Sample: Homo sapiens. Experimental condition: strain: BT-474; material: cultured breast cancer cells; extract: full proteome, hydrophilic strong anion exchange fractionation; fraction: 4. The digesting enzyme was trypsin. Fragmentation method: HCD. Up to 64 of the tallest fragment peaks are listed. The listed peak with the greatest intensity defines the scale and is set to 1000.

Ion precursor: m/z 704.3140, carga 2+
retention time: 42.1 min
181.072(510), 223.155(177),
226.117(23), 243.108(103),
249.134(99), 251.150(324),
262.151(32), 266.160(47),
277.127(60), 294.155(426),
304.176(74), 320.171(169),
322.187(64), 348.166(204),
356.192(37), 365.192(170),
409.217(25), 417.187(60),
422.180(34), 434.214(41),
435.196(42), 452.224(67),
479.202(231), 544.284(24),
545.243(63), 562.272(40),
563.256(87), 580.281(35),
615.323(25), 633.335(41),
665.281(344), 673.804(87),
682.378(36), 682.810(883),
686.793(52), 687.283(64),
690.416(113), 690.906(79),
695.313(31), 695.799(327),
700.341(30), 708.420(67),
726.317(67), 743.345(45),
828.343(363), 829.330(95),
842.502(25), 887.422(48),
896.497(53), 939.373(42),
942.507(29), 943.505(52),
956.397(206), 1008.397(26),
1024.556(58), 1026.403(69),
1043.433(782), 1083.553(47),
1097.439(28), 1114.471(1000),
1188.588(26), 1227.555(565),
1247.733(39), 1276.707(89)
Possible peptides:
#1 (+43.01)-HLASQYWGC(+57.02)SR (99%)
Modified residues: carbamylation on the N-terminus and carbamidomethylation on C9
Molecular formula: C60H86N20O18S
Mass error: -1.1 ppm
Protein match: TBC1 domain family member 9B (TBC1D9B, Q66K14)
Organism: Homo sapiens
Measured neutral mass: 1406.613 Da
Residues the ladder does not order: S10-R11
What each peak is: b1 = 181.072; y2 = 262.151; a2 = 266.160; b2 = 294.155; b3 = 365.192; y3 = 422.180; b4-H2O = 434.214; b4 = 452.224; y4 = 479.202; b5-H2O = 562.272; b5-NH3 = 563.256; b5 = 580.281; y5 = 665.281; prec-H2O++ = 695.313; prec-NH3++ = 695.799; b6-NH3 = 726.317; b6 = 743.345; y6 = 828.343; y7-NH3 = 939.373; y7 = 956.397; y8-NH3 = 1026.403; y8 = 1043.433; y9-NH3 = 1097.439; y9 = 1114.471; y10 = 1227.555